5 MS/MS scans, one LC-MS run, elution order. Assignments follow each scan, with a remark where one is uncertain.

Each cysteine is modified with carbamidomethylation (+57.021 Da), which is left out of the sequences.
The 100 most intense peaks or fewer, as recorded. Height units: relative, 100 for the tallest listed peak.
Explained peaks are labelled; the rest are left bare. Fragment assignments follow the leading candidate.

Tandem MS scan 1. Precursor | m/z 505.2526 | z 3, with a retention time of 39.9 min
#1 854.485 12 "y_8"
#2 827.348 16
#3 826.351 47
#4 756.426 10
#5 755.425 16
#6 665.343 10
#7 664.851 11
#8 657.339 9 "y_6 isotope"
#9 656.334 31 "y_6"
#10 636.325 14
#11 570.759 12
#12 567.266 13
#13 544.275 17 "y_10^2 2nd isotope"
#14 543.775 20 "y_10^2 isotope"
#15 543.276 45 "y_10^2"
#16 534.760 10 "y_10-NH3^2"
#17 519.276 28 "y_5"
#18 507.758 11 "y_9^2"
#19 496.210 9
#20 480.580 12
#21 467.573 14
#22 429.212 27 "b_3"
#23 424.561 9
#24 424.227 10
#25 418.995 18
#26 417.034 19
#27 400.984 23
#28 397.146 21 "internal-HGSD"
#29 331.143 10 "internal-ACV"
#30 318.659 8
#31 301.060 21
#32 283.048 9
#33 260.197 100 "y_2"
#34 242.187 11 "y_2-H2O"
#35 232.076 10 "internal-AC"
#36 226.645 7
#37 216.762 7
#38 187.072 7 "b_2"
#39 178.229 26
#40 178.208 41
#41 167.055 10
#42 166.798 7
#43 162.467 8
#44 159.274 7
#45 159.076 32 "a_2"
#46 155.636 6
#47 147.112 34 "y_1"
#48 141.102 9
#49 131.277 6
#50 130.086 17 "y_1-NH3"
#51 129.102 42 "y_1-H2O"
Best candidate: DAK[+114.0429]ACVVHGSDLK
Reliability: 99%
Modifications: a diglycine remnant of ubiquitin on K3 | Theoretical neutral mass: 1512.7355 Da | Matched intensity: 53% | Backbone bonds with an ion: 8 of 12 | Neutral mass: 1512.736 Da | Residues whose order the peaks leave open: D1-A2, G9-D11

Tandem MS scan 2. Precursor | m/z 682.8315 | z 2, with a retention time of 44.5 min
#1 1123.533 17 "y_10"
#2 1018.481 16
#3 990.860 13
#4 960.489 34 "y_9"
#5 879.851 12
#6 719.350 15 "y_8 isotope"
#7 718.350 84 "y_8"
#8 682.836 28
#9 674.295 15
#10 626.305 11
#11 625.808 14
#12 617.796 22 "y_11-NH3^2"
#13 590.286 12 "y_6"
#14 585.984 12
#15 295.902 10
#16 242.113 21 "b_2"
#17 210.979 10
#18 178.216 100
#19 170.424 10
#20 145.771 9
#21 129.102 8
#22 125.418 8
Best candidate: [+42.0106]-AQYK[+114.0429]GAASEAGR
Reliability: 90%
Modifications: acetylation on the N-terminus and a diglycine remnant of ubiquitin on K4 | Theoretical neutral mass: 1363.6480 Da | Matched intensity: 43% | Backbone bonds with an ion: 4 of 11 | Neutral mass: 1363.648 Da | Residues whose order the peaks leave open: A1-Q2, G5-A6, A7-R12

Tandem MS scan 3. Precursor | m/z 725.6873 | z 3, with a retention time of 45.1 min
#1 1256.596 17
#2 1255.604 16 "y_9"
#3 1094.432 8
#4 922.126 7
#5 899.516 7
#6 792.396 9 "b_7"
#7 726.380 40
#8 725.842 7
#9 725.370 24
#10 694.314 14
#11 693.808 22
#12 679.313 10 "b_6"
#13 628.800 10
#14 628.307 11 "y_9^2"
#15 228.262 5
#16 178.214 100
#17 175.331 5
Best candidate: IHNAENIQPGEQK[+114.0429]YEYK
Reliability: 55%
Neutral mass: 2174.040 Da

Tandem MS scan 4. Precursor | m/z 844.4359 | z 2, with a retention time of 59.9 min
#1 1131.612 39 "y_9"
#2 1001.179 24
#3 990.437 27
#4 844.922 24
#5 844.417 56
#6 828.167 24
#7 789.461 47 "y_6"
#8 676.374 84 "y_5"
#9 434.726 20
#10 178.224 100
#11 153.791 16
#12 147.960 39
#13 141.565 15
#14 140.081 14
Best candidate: ELENANDLLSATK[+114.0429]R
Reliability: 60%
Neutral mass: 1686.857 Da

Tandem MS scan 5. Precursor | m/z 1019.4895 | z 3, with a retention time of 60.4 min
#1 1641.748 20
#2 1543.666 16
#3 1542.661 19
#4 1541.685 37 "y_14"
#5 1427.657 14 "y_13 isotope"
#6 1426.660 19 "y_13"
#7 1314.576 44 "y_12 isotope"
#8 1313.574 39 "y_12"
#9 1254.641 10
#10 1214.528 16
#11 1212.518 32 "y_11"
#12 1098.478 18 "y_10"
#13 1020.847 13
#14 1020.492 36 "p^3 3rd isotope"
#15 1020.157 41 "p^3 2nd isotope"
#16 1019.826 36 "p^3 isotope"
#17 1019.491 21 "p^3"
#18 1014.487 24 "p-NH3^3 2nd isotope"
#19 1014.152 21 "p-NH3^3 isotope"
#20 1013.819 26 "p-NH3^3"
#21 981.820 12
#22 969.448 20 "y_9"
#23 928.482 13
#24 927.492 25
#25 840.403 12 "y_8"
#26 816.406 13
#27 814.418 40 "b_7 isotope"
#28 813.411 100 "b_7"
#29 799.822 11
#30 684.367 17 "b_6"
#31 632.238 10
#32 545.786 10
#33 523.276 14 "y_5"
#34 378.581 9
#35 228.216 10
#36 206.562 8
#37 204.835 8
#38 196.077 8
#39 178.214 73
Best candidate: RPETISEPK[+114.0429]TYVDLTNEETTDSTTSK
Reliability: 90%
Modifications: a diglycine remnant of ubiquitin on K9 | Theoretical neutral mass: 3055.4469 Da | Matched intensity: 67% | Backbone bonds with an ion: 10 of 25 | Neutral mass: 3055.447 Da | Residues whose order the peaks leave open: R1-S6, P8-V12, T19-D21, S22-K26

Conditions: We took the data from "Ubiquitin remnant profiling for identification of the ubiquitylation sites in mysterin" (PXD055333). The sample is from Homo sapiens. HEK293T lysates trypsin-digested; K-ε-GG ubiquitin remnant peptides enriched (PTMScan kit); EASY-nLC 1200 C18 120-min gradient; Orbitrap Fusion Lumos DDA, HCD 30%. Recorded for this sample: strain: HEK293T; material: cells; genotype: mysterin RZ finger mutant (H4509A) overexpression; extract: K-ε-GG ubiquitin remnant peptide enrichment. Proteins were proteolysed with trypsin. Spectra from Orbitrap Fusion Lumos, fragmentation method HCD.